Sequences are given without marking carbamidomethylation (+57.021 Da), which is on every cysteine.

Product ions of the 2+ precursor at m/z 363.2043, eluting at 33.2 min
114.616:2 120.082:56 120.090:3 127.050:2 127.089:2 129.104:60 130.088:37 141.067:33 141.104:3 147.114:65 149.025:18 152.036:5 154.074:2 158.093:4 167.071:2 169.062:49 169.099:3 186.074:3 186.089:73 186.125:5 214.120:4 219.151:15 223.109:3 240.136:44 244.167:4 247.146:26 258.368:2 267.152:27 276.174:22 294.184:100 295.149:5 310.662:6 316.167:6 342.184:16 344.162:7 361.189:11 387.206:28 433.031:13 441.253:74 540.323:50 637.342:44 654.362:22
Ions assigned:
m/z 147.114: y1
m/z 294.184: y2
m/z 441.253: y3
m/z 540.323: y4
m/z 654.362: y5
m/z 186.089: b2
m/z 129.104: y1-H2O
m/z 130.088: y1-NH3
m/z 276.174: y2-H2O
m/z 637.342: y5-NH3
m/z 169.062: b2-NH3
m/z 158.093: a2
m/z 186.125: internal-NV-CO
m/z 214.120: internal-NV
m/z 219.151: internal-VF-CO
m/z 247.146: internal-VF
m/z 267.152: internal-FF-CO
m/z 295.149: internal-FF
m/z 361.189: internal-NVF
m/z 120.082: imm(F)
Candidate: ANVFFK [near certain, 99%]
PTMs: none
Calculated monoisotopic mass: 724.3908 Da
Explained intensity: 78%
Backbone bonds with an ion: 5 of 5
Source protein: Actin-related protein 2/3 complex subunit 3 (ARPC3, O15145)
Residues: 51-56

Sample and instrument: In terms of species, the sample is from Homo sapiens. Proteins were digested with trypsin. Fragmentation = HCD.